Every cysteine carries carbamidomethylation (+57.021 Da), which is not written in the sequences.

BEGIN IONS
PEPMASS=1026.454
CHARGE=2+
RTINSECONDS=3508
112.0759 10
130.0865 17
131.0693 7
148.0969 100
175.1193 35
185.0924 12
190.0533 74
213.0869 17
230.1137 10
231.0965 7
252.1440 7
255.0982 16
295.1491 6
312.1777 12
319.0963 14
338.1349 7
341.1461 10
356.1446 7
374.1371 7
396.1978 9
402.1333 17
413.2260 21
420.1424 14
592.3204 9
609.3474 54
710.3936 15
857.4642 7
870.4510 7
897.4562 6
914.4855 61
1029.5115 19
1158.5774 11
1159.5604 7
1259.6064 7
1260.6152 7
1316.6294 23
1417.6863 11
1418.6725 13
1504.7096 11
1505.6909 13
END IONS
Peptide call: [Acetyl]-M[Oxidation]ETQSTGTEDGFTPVTHR
Probability: 0.99
Mods: acetylation on the N-terminus and oxidation on M1 | Formula: C84H130N24O34S | Explained intensity: 67% | Cleavages seen: 14 of 17 | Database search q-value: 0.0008 | Observed mass: 2050.893 Da | Order not shown by the fragments: S5-T6, T8-E9, P14-V15
What each peak is:
* 175.1193 = y1 +R
* 312.1777 = y2 +H
* 413.2260 = y3 +T
* 609.3474 = y5 +PV
* 710.3936 = y6 +T
* 857.4642 = y7 +F
* 914.4855 = y8 +G
* 1029.5115 = y9 +D
* 1259.6064 = y11 +TE
* 1316.6294 = y12 +G
* 1504.7096 = y14 +ST
* 190.0533 = b1 +[Acetyl]-M[Oxidation]
* 319.0963 = b2 +E
* 420.1424 = b3 +T
* 295.1491 = y2-NH3
* 396.1978 = y3-NH3
* 592.3204 = y5-NH3
* 897.4562 = y8-NH3
* 255.0982 = b2-CH4SO
* 356.1446 = b3-CH4SO
* 402.1333 = b3-H2O
* 213.0869 = internal ET-H2O
* 230.1137 = internal TQ
* 231.0965 = internal ET
* 1260.6152 = y11 isotope

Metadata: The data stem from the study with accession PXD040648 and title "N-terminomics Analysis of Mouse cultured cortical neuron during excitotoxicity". Biological source: Mus musculus. The sample: strain: C57BL/6; material: primary cortical neurons (embryonic, 7 days in vitro); medium: neurobasal medium with B27; extract: N-terminal peptide enrichment (TAILS); fraction: fraction 1. Protease used: trypsin. MS2 spectra: HCD, acquired on LTQ Orbitrap.